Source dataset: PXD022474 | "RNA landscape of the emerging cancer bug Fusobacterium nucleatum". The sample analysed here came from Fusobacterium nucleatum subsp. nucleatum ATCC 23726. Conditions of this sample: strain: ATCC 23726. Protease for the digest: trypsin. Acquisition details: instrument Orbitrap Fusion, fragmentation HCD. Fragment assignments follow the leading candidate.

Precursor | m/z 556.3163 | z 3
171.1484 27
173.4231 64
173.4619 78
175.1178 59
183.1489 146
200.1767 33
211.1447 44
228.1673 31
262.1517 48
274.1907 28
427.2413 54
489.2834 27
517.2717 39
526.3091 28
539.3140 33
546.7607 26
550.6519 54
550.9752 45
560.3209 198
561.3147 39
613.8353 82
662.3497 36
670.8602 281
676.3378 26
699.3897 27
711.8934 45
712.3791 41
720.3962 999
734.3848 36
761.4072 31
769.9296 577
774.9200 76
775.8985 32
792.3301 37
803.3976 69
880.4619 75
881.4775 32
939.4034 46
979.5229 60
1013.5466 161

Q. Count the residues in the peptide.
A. Number of residues: 16.

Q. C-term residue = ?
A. That is arginine (R).

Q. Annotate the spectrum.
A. {"y14(2+)": 720.40, "y15(2+)": 769.93, "y13(2+)": 670.86, "y5": 560.32, "y10": 1013.55, "y12(2+)": 613.84, "y8": 803.40, "y1": 175.12, "parent-17(3+)": 550.65, "VNGR internal": 427.24, "y2": 262.15, "y14-17(2+)": 711.89, "b2-17": 211.14, "y13-17(2+)": 662.35, "a2": 200.18, "b2": 228.17, "y15-17(2+)": 761.41, "y4": 489.28}

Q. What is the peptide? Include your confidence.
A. {"KVVNGRPIGADALNSR": "confident"}

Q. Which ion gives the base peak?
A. For m/z 720.3962, the assignment is y14(2+): the last 14 residues (VNGRPIGADALNSR), charge 2+.